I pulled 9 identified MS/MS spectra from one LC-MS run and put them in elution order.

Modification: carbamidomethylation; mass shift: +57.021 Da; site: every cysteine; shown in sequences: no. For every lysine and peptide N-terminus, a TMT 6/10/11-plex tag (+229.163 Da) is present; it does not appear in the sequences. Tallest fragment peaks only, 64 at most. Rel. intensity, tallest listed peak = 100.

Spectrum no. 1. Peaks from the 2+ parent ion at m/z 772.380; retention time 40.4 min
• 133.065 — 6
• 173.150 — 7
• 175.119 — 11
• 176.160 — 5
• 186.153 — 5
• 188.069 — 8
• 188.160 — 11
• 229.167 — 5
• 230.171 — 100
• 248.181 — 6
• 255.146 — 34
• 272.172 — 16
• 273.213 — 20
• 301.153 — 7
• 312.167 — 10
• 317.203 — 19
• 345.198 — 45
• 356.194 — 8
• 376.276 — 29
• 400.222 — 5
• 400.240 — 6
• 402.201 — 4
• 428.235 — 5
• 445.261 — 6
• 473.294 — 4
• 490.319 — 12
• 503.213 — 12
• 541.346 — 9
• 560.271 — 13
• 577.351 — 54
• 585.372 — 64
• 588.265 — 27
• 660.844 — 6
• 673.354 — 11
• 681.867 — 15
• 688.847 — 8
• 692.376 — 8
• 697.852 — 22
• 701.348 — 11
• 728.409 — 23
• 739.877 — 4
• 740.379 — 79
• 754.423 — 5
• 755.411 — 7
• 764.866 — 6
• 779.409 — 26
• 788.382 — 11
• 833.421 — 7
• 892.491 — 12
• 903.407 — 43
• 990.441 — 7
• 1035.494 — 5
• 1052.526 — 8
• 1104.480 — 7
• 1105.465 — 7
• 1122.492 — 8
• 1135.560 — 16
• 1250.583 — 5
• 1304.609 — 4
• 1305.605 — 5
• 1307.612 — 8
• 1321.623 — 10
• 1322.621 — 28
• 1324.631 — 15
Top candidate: DM[Oxidation]CLSDSNK, probability 0.99
Calculated mass: 1542.7424 Da
Organism: Mus musculus
Neutral mass: 1542.745 Da
Peak identities:
intact tag: 230.171
a1+: 317.203
b1+: 345.198
y1+: 376.276
b2-CH4SO+: 428.235
y2-NH3+: 473.294
y2+: 490.319
y3+: 577.351
b3-CH4SO+: 588.265
y4+: 692.376
b4-CH4SO+: 701.348
precursor-CH4SO++: 740.379
y5+: 779.409
b5-CH4SO+: 788.382
y6+: 892.491
b6-CH4SO+: 903.407
b7-CH4SO+: 990.441
y7-NH3+: 1035.494
y7+: 1052.526
b8-CH4SO+: 1104.480
y8-CH4SO+: 1135.560

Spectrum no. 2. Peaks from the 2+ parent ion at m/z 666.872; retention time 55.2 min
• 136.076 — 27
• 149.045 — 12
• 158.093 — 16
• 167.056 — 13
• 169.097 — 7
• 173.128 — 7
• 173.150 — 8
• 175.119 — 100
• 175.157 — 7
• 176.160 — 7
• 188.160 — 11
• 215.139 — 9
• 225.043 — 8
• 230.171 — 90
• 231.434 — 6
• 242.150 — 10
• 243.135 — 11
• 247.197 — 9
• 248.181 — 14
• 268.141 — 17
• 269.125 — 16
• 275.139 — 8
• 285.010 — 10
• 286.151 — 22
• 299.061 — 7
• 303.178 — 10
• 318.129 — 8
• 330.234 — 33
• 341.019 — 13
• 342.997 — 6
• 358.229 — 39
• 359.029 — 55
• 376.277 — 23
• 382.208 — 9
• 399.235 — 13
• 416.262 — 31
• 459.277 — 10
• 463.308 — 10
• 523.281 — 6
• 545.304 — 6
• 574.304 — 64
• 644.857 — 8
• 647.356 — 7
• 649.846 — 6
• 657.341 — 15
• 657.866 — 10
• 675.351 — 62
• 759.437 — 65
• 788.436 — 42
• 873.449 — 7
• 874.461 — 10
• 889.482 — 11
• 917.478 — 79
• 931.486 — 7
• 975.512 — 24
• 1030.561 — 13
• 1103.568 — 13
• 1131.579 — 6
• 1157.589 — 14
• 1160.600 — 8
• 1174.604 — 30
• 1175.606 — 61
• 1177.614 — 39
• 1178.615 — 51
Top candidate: QTDTLELQR, probability 0.99
Calculated mass: 1331.7248 Da
Organism: Mus musculus
Neutral mass: 1331.729 Da
Peak identities:
y1-NH3+: 158.093
y1+: 175.119
int TL: 215.139
intact tag: 230.171
int LQ: 242.150
int LE: 243.135
y2-NH3+: 286.151
y2+: 303.178
int TDT: 318.129
a1+: 330.234
b1+: 358.229
y3-NH3+: 399.235
y3+: 416.262
b2+: 459.277
y4+: 545.304
b3+: 574.304
a4+: 647.356
b4-H2O+: 657.341
precursor-H2O++: 657.866
b4+: 675.351
y6+: 759.437
b5+: 788.436
y7+: 874.461
a6+: 889.482
b6+: 917.478
y8+: 975.512
b7+: 1030.561

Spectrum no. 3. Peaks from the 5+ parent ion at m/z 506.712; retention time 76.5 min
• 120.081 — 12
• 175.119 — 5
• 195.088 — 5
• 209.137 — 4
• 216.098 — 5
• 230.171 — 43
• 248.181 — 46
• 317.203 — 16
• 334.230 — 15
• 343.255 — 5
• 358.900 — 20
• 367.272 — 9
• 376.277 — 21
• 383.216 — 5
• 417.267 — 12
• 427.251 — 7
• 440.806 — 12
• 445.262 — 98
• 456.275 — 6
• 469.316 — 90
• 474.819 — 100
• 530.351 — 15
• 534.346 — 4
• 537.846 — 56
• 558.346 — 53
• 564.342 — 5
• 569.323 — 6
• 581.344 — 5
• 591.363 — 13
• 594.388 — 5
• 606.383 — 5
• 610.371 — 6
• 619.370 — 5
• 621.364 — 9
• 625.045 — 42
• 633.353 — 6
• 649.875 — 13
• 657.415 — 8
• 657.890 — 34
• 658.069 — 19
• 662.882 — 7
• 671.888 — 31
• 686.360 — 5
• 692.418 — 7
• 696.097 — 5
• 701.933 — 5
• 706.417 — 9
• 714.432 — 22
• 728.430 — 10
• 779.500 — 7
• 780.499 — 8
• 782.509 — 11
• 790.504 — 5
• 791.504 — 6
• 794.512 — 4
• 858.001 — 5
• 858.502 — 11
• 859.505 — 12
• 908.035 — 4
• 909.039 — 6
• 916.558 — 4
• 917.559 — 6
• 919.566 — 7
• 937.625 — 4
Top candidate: SQIVTNVRNTIHGFKK, probability 0.99
Calculated mass: 2528.5160 Da
Organism: Mus musculus
Neutral mass: 2528.524 Da
Peak identities:
immonium F: 120.081
int HG: 195.088
int TN: 216.098
intact tag: 230.171
b1+: 317.203
y5+++: 358.900
y2++: 367.272
y1+: 376.277
a2+: 417.267
b2-H2O+: 427.251
y3++: 440.806
b2+: 445.262
y4++: 469.316
a3+: 530.351
y5++: 537.846
b3+: 558.346
b8++: 564.342
y11+++: 591.363
y6++: 594.388
b9++: 621.364
y12+++: 625.045
b4+: 657.415
y13+++: 658.069
b10-H2O++: 662.882
b10++: 671.888
y8++: 701.933
b11++: 728.430
y4+: 937.625

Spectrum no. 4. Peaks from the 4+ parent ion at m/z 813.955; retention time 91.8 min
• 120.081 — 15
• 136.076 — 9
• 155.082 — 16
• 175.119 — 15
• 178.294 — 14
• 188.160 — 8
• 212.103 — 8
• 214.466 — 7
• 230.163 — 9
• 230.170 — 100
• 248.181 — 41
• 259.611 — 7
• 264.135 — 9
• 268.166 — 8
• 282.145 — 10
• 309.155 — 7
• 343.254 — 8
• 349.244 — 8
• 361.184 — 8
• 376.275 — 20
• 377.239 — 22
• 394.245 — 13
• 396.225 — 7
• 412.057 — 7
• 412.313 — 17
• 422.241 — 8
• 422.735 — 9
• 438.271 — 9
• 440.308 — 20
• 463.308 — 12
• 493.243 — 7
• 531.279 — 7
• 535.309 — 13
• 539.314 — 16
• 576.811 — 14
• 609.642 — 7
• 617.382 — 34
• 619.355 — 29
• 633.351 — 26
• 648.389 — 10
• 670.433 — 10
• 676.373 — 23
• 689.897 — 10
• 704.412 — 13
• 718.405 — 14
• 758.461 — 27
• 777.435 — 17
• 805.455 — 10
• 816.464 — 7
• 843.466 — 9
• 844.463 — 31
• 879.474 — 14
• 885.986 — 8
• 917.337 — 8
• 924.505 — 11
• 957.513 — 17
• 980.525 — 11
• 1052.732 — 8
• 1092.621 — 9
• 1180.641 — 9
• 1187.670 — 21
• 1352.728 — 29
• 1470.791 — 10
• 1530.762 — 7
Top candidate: ATHHPAPGPGLLGPPSAIPGLQNQQLLGER, probability 0.90
Calculated mass: 3251.7730 Da
Organism: Mus musculus
Neutral mass: 3251.791 Da
Peak identities:
y1+: 175.119
int GPG: 212.103
intact tag: 230.170
int PPS-H2O: 264.135
int PGL: 268.166
int PPS: 282.145
int PGPG: 309.155
y3+: 361.184
int PGLQ: 396.225
y7++: 422.241
b6++: 422.735
int PGLLG: 438.271
b3+: 539.314
b10++: 576.811
b11++: 633.351
b4+: 676.373
b12++: 689.897
b13++: 718.405
a6+: 816.464
y7+: 843.466
b6+: 844.463
y8+: 957.513
b8-H2O+: 980.525
y10-H2O+: 1180.641
y12+: 1352.728
Looks chimeric with: FASLEFSPGSK, charge 2, m/z 814.46; its peaks: y1+ 376.275, y2+ 463.308, b3+ 535.309, y4+ 617.382, b4+ 648.389, y5+ 704.412, b5+ 777.435, b6+ 924.505

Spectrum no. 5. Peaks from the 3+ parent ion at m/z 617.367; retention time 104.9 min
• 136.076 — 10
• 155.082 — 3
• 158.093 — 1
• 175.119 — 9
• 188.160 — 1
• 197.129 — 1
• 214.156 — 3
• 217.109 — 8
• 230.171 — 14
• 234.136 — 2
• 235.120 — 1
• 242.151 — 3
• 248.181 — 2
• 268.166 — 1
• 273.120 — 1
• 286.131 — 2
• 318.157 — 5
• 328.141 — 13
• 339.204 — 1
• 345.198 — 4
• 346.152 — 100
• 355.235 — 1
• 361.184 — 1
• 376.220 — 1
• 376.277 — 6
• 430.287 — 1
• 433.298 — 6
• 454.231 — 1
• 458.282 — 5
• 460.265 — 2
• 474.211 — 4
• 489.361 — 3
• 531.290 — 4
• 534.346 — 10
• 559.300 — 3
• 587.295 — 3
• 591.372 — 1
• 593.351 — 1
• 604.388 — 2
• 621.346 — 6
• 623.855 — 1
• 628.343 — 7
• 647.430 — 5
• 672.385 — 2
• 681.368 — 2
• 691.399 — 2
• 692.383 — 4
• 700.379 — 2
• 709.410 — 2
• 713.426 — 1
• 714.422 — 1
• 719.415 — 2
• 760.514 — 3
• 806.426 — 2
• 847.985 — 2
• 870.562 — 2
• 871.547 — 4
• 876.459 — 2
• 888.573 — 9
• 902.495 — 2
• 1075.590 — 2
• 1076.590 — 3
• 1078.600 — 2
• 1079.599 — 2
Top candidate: TLFGRDLVDDLK, probability 0.90
Calculated mass: 1849.0715 Da
Organism: Mus musculus
Neutral mass: 1849.079 Da
Peak identities:
intact tag: 230.171
y1+: 376.277
b6++: 460.265
y2+: 489.361
b3+: 591.372
y3+: 604.388
b9++: 623.855
b10++: 681.368
y4+: 719.415
b6-NH3+: 902.495

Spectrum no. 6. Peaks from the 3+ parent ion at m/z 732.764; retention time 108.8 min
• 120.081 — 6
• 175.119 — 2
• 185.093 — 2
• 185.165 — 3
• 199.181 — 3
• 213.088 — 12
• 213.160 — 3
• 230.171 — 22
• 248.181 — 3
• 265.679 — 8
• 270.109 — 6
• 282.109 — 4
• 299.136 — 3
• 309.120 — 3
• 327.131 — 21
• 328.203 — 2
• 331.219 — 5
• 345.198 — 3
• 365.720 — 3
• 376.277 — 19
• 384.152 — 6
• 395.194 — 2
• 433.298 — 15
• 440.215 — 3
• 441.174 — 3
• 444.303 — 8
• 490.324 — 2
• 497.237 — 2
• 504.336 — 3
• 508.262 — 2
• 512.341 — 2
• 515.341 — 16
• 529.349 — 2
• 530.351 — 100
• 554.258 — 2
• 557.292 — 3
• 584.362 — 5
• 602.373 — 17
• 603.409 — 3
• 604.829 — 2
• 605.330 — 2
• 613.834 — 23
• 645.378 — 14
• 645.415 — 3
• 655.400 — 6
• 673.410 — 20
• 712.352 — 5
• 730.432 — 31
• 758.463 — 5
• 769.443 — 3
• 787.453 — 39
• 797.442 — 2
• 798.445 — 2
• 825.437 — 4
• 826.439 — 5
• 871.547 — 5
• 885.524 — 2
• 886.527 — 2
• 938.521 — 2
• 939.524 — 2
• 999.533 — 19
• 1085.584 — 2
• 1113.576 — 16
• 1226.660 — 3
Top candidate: TLASAGGPDNLVLLDPGK, probability 0.99
Calculated mass: 2195.2567 Da
Organism: Mus musculus
Neutral mass: 2195.270 Da
Peak identities:
int PD-CO: 185.093
int LV-CO: 185.165
int PD: 213.088
int LV: 213.160
intact tag: 230.171
y3++: 265.679
int GPD: 270.109
int PDN: 327.131
b1+: 331.219
y1+: 376.277
int GPDN: 384.152
y2+: 433.298
int PDNL: 440.215
b2+: 444.303
y3-H2O+: 512.341
b3+: 515.341
y3+: 530.351
b4-H2O+: 584.362
b4+: 602.373
y4+: 645.378
a5+: 645.415
b5-H2O+: 655.400
b5+: 673.410
b6+: 730.432
y5+: 758.463
b7-H2O+: 769.443
b7+: 787.453
y6+: 871.547
b9+: 999.533
a10+: 1085.584
b10+: 1113.576
b11+: 1226.660

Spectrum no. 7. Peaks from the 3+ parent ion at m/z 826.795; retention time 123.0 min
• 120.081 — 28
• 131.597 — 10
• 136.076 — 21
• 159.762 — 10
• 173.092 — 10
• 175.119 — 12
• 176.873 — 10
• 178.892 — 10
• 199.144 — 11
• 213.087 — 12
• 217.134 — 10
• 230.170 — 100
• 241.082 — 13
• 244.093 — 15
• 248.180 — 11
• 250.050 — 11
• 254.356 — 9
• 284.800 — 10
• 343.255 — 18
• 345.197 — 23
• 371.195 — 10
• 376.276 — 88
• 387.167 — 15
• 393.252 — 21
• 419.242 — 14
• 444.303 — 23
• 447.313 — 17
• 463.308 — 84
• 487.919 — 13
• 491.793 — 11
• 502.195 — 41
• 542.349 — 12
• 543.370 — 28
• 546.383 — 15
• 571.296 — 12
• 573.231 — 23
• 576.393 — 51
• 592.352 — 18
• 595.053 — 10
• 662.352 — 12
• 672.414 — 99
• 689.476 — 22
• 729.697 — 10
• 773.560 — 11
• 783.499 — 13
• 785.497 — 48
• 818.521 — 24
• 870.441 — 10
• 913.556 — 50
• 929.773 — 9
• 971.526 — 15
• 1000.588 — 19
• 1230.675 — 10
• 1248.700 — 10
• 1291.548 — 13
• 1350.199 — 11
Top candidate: ITVELQSTEEETAELLSK, probability 0.99
Calculated mass: 2477.3518 Da
Organism: Mus musculus
Neutral mass: 2477.363 Da
Peak identities:
int TA: 173.092
intact tag: 230.170
b1+: 343.255
int ELQ: 371.195
y1+: 376.276
b2+: 444.303
y2+: 463.308
b3+: 543.370
y3+: 576.393
b4+: 672.414
y4+: 689.476
b5+: 785.497
y5+: 818.521
b6+: 913.556
b7+: 1000.588
b9+: 1230.675
y9+: 1248.700

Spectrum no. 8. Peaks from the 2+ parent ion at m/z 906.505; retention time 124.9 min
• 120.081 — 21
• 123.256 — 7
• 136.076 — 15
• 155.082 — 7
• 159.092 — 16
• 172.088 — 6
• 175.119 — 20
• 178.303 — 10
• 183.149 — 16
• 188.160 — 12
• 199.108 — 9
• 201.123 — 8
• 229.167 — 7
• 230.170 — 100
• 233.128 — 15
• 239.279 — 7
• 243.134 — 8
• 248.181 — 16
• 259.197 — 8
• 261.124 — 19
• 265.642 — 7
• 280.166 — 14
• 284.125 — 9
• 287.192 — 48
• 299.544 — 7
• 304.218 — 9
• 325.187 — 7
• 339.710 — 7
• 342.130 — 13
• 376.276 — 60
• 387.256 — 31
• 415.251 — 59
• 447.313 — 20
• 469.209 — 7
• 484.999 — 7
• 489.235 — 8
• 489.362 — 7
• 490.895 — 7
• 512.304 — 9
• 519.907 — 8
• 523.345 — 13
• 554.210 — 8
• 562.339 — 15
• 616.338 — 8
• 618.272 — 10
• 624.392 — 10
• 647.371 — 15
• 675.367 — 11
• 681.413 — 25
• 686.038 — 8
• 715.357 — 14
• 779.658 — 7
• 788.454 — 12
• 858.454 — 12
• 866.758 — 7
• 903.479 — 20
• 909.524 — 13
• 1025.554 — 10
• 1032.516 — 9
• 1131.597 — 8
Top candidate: GQPYIDEVGTFK, probability 0.99
Calculated mass: 1810.9871 Da
Organism: Mus musculus
Neutral mass: 1810.995 Da
Peak identities:
immonium F: 120.081
immonium Y: 136.076
intact tag: 230.170
int PY-CO: 233.128
a1+: 259.197
int PY: 261.124
b1+: 287.192
y1+: 376.276
a2+: 387.256
b2+: 415.251
int PYID: 489.235
b3+: 512.304
y2+: 523.345
y3+: 624.392
a4+: 647.371
b4+: 675.367
y4+: 681.413
b5+: 788.454
b6+: 903.479
y6+: 909.524
b7+: 1032.516
b8+: 1131.597

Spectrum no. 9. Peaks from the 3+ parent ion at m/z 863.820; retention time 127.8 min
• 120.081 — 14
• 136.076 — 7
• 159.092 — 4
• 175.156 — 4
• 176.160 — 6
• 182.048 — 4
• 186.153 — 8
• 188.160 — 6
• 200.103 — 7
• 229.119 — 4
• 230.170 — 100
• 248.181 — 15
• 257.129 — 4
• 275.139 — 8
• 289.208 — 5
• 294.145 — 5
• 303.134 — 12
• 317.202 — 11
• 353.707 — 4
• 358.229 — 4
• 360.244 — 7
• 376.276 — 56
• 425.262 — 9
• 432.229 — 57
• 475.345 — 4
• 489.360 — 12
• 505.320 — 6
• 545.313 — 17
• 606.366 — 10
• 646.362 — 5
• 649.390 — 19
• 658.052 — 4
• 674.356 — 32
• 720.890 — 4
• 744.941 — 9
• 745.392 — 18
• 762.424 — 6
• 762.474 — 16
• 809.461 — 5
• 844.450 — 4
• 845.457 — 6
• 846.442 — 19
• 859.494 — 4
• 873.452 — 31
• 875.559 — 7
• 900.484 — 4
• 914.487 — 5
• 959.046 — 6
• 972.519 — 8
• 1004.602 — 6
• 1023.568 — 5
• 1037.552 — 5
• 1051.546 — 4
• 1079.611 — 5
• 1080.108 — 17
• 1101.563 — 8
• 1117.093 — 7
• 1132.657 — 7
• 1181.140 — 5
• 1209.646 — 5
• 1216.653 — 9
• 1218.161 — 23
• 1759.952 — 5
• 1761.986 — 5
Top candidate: SDLEAQVESLRQELLCLK, probability 0.99
Calculated mass: 2588.4249 Da
Organism: Mus musculus
Neutral mass: 2588.438 Da
Peak identities:
int AQ: 200.103
int DL: 229.119
intact tag: 230.170
a1+: 289.208
b1+: 317.202
y1+: 376.276
b2+: 432.229
y2+: 489.360
b3+: 545.313
a4+: 646.362
y3+: 649.390
b4+: 674.356
y10++: 744.941
b5+: 745.392
y4+: 762.474
y11++: 809.461
a6+: 845.457
b6+: 873.452
y5+: 875.559
b14++: 914.487
b7+: 972.519
y6+: 1004.602
y16++: 1079.611
b8+: 1101.563
y7+: 1132.657

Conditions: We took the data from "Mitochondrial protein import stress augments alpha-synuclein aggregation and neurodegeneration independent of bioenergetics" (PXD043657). The sample was taken from Mus musculus. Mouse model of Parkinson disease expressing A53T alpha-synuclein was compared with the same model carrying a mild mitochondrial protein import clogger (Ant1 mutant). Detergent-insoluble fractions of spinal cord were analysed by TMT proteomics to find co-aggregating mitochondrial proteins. Triton X-100 insoluble spinal cord fraction, EasyPep trypsin/Lys-C digestion, TMT labelling, pooled, high-pH reversed-phase fractionation into 8 fractions, 135 min nanoLC gradient, Orbitrap Fusion Lumos, MS2 at 50k resolution. Enzymatic digestion was performed using trypsin. Mass spectrometer used: Orbitrap Fusion Lumos.